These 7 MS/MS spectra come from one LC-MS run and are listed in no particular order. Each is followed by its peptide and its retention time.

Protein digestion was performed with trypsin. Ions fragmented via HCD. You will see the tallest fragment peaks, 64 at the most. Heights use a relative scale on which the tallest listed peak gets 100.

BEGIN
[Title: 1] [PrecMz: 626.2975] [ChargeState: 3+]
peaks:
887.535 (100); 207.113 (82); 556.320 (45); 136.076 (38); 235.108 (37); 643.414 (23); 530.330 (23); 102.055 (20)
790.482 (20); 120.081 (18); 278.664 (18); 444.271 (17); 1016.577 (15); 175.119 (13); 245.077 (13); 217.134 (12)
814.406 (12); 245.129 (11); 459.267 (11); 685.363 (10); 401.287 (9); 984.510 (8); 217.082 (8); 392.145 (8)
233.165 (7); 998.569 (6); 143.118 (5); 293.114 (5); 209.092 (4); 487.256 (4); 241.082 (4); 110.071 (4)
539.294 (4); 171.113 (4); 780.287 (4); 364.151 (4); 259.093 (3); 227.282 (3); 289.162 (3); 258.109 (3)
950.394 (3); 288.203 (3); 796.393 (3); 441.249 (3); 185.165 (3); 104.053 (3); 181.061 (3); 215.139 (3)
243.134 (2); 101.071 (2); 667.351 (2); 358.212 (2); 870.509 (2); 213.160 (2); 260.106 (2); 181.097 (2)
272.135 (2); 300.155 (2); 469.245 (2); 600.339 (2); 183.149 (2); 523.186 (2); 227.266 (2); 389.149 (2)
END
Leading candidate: DEFMQELGLEEPGLNR
Reliability: very strong
Annotated peaks:
101.071 → imm(Q)
102.055 → imm(E)
104.053 → imm(M)
120.081 → imm(F)
175.119 → y1
217.082 → a2
245.077 → b2
272.135 → y2-NH3
278.664 → y5++
289.162 → y2
300.155 → int. ELG
364.151 → a3
389.149 → int. MQE
392.145 → b3
459.267 → y4
523.186 → b4
539.294 → y5-NH3
556.320 → y5
667.351 → y6-H2O
685.363 → y6
780.287 → b6
796.393 → y7-H2O
814.406 → y7
950.394 → b8
984.510 → y9
Likely co-fragmented peptide: AYEPFIELLR [z=2] - b2 235.108, y2 288.203, y3 401.287, y4 530.330, y5 643.414, y6 790.482, y7 887.535, y8 1016.577
Retention time: 65.6 min

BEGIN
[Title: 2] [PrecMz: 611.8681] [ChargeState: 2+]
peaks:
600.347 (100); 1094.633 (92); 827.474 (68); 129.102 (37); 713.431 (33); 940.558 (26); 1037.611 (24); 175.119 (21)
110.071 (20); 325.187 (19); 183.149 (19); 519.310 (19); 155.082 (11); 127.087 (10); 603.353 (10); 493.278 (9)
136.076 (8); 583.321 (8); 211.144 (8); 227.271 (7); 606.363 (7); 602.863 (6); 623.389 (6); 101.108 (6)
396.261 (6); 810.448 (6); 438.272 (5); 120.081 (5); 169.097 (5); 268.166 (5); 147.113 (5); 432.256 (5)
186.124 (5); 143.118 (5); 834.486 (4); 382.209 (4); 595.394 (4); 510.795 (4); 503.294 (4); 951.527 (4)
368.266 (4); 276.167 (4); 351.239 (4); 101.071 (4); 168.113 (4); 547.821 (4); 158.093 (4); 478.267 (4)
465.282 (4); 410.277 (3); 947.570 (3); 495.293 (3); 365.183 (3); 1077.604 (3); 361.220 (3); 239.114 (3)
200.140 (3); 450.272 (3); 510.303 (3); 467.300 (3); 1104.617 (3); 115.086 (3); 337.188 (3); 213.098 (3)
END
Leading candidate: KGPLNLPNLTR
Reliability: very strong
Annotated peaks:
101.108 → a1
127.087 → int. GP-CO
155.082 → int. GP
158.093 → y1-NH3
168.113 → b2-H2O
169.097 → b2-NH3
175.119 → y1
183.149 → int. PL-CO
186.124 → b2
211.144 → int. PL
268.166 → int. GPL
276.167 → y2
325.187 → int. PLN
368.266 → a4
382.209 → int. GPLN
396.261 → b4
438.272 → int. PLNL
465.282 → b9-H2O++
493.278 → b5-NH3
503.294 → y4
510.303 → b5
510.795 → y9-NH3++
519.310 → y9++
547.821 → y10++
583.321 → y5-NH3
595.394 → a6
600.347 → y5
602.863 → p-H2O++
603.353 → p-NH3++
606.363 → b6-NH3
623.389 → b6
713.431 → y6
810.448 → y7-NH3
827.474 → y7
834.486 → b8
940.558 → y8
947.570 → b9
1037.611 → y9
1077.604 → y10-NH3
1094.633 → y10
Retention time: 30.7 min

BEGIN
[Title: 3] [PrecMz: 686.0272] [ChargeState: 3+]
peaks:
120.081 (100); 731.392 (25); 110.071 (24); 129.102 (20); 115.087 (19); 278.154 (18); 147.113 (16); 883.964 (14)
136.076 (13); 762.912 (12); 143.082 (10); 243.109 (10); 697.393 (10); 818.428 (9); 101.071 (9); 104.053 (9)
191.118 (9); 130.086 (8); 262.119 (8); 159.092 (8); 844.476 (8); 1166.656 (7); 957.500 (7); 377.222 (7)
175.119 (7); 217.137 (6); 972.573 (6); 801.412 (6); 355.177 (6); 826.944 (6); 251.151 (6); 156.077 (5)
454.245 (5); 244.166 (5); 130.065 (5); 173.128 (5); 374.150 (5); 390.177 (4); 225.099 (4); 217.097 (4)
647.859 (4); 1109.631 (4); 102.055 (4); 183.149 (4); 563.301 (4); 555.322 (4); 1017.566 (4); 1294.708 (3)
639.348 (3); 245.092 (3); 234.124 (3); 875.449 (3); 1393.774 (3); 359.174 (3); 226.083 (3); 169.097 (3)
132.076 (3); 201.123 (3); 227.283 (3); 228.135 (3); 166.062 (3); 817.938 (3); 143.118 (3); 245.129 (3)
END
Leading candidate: AAFNQMVQGHKLPAWVMK
Reliability: very strong
Annotated peaks:
101.071 → imm(Q)
104.053 → imm(M)
110.071 → imm(H)
115.087 → a2
120.081 → imm(F)
129.102 → y1-H2O
130.086 → y1-NH3
143.082 → b2
147.113 → y1
159.092 → imm(W)
169.097 → int. PA
228.135 → int. VQ
234.124 → int. FN-CO
243.109 → int. NQ
262.119 → int. FN
278.154 → y2
355.177 → int. PAW
359.174 → int. QMV
374.150 → int. NQM
377.222 → y3
390.177 → int. FNQ
454.245 → int. PAWV
555.322 → y9++
563.301 → y4
639.348 → y11-NH3++
647.859 → y11++
697.393 → y12++
731.392 → y6
762.912 → y13++
818.428 → y14-NH3++
826.944 → y14++
844.476 → y7
875.449 → y15-NH3++
883.964 → y15++
957.500 → y16++
972.573 → y8
1109.631 → y9
1166.656 → y10
1294.708 → y11
1393.774 → y12
Retention time: 43.1 min

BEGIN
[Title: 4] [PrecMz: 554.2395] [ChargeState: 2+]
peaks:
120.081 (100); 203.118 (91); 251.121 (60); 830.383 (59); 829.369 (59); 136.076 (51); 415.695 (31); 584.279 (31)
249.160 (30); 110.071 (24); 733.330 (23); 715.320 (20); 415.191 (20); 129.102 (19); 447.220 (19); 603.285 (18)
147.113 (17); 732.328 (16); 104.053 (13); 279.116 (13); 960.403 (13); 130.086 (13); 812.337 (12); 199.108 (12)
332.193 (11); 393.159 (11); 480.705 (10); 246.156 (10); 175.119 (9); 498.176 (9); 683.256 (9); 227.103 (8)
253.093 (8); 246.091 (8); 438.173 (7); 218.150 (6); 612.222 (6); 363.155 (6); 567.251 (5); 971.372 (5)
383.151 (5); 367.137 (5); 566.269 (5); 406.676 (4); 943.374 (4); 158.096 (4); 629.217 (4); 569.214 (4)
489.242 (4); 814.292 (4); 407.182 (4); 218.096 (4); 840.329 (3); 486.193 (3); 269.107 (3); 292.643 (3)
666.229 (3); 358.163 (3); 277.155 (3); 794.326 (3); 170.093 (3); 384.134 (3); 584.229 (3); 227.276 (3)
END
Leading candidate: FMNMHDNAK
Reliability: very strong
Annotated peaks:
104.053 → imm(M)
110.071 → imm(H)
120.081 → imm(F)
129.102 → y1-H2O
130.086 → y1-NH3
147.113 → y1
218.096 → int. MN-CO
218.150 → y2
246.091 → int. MN
251.121 → a2
253.093 → int. HD
269.107 → int. MH
279.116 → b2
292.643 → y5++
332.193 → y3
358.163 → y6++
367.137 → int. HDN
383.151 → int. NMH
384.134 → int. MHD
393.159 → b3
406.676 → y7-NH3++
438.173 → int. HDNA
447.220 → y4
480.705 → y8++
498.176 → int. NMHD
566.269 → y5-H2O
567.251 → y5-NH3
584.279 → y5
715.320 → y6
812.337 → y7-NH3
829.369 → y7
943.374 → y8-NH3
960.403 → y8
Retention time: 9.4 min

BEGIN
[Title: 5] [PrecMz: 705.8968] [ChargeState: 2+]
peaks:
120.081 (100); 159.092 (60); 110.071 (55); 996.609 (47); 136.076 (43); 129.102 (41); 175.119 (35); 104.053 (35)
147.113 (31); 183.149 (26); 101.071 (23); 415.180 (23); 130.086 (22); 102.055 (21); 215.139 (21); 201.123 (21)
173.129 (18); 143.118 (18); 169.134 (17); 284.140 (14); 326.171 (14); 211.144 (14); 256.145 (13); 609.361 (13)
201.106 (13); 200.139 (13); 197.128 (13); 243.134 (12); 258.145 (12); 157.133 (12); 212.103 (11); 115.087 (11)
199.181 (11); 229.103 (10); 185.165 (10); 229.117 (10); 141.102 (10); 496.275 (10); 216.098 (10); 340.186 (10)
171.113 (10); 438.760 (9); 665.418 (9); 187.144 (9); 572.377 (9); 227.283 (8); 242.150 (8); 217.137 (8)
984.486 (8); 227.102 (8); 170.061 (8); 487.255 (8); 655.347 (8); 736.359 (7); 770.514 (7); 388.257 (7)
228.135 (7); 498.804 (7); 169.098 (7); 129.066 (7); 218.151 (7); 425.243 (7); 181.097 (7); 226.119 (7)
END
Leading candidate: MPWPEVVALLQK
Reliability: very strong
Annotated peaks:
101.071 → imm(Q)
102.055 → imm(E)
104.053 → imm(M)
129.102 → y1-H2O
130.086 → y1-NH3
147.113 → y1
159.092 → imm(W)
201.106 → a2
229.103 → b2
258.145 → y2-NH3
326.171 → int. PEV
388.257 → y3
415.180 → b3
425.243 → int. PEVV
496.275 → int. PEVVA
498.804 → y9++
572.377 → y5
609.361 → int. PEVVAL
770.514 → y7
996.609 → y9
Retention time: 73.0 min

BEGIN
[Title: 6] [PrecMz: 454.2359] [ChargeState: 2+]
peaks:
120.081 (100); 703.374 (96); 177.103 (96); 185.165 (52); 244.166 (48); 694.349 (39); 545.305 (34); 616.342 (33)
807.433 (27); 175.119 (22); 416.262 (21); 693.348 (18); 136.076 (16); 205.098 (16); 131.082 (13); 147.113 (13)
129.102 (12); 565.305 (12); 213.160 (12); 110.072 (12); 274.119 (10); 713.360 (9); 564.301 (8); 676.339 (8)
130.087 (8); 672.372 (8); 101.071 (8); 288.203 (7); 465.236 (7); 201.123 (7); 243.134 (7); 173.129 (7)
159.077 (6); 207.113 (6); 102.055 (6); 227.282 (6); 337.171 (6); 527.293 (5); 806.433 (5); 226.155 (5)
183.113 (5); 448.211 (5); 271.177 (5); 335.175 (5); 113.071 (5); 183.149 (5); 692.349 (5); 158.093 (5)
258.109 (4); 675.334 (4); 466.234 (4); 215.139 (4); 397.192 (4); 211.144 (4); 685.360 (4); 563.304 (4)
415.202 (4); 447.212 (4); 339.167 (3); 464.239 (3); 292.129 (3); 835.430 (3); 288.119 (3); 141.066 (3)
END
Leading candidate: FGSAEQLR
Reliability: very strong
Annotated peaks:
101.071 → imm(Q)
102.055 → imm(E)
120.081 → imm(F)
131.082 → int. SA-CO
141.066 → int. SA-H2O
158.093 → y1-NH3
159.077 → int. SA
175.119 → y1
177.103 → a2
205.098 → b2
258.109 → int. EQ
271.177 → y2-NH3
274.119 → b3-H2O
288.119 → int. SAE
288.203 → y2
292.129 → b3
416.262 → y3
527.293 → y4-H2O
545.305 → y4
616.342 → y5
685.360 → y6-H2O
703.374 → y6
Retention time: 17.9 min

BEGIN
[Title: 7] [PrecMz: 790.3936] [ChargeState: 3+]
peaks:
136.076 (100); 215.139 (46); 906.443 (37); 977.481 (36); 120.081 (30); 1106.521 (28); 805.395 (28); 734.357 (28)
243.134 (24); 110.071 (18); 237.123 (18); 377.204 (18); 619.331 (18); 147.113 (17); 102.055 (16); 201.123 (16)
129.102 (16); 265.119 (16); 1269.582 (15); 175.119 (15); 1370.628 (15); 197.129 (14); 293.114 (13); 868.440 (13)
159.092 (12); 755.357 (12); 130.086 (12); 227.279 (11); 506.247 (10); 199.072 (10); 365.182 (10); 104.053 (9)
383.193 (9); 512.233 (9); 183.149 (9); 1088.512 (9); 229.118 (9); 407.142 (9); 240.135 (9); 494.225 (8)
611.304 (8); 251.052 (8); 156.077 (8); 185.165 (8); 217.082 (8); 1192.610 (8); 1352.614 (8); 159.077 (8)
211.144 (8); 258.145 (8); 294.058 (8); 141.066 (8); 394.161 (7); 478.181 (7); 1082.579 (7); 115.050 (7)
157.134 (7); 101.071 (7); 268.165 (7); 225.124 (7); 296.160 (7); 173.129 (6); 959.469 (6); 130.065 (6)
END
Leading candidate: ELASEVGSLLTYEATADLETEK
Reliability: very strong
Annotated peaks:
102.055 → a1
129.102 → y1-H2O
130.086 → y1-NH3
136.076 → imm(Y)
141.066 → int. AS-H2O
147.113 → y1
159.077 → int. AS
173.129 → int. SL-CO
199.072 → int. SE-H2O
201.123 → int. SL
215.139 → a2
217.082 → int. SE
225.124 → b2-H2O
229.118 → int. EV
237.123 → int. TY-CO
243.134 → b2
258.145 → y2-H2O
265.119 → int. TY
293.114 → int. YE
296.160 → b3-H2O
377.204 → y3
383.193 → b4-H2O
394.161 → int. TYE
506.247 → y4
512.233 → b5-H2O
611.304 → b6-H2O
619.331 → y5
734.357 → y6
755.357 → b8-H2O
805.395 → y7
868.440 → b9-H2O
906.443 → y8
959.469 → y9-H2O
977.481 → y9
1082.579 → b11-H2O
1088.512 → y10-H2O
1106.521 → y10
1269.582 → y11
1352.614 → y12-H2O
1370.628 → y12
Retention time: 77.9 min